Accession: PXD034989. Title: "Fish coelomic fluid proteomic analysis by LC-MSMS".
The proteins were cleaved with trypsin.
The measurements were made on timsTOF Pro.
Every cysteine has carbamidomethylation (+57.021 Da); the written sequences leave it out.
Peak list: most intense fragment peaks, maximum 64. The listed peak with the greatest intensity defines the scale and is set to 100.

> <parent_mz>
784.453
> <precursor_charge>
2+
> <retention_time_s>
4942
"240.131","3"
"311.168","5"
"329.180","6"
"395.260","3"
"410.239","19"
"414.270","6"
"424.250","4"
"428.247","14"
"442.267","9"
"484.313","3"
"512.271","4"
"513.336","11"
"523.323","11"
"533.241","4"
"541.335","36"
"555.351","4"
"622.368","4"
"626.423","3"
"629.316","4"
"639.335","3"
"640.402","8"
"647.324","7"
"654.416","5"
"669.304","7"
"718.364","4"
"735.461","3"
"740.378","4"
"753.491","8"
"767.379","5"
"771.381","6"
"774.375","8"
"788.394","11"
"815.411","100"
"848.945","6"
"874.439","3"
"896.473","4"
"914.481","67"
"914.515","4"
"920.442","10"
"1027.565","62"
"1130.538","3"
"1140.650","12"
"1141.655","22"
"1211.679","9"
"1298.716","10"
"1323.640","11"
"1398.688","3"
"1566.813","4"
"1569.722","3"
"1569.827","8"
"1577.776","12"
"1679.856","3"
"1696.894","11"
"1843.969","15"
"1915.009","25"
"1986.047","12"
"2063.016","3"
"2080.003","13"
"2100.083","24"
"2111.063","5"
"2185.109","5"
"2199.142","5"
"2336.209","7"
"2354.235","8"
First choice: GIVSALIVPALEEEK [99%]
Explained intensity: 54%; Bonds covered: 8 of 14; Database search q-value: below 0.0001; Residues the ladder does not order: G1-V3, L11-K15
Peak identities: 410.24 is b5-H2O+; 428.25 is b5+; 513.34 is a6+; 523.32 is b6-H2O+; 541.34 is b6+; 626.42 is a7+; 629.32 is y5-H2O+; 647.32 is y5+; 654.42 is b7+; 669.30 is int(PALEEE); 718.36 is y6+; 753.49 is b8+; 815.41 is y7+; 896.47 is y8-H2O+; 914.48 is y8+; 1027.57 is y9+; 1140.65 is y10+; 1211.68 is y11+; 1298.72 is y12+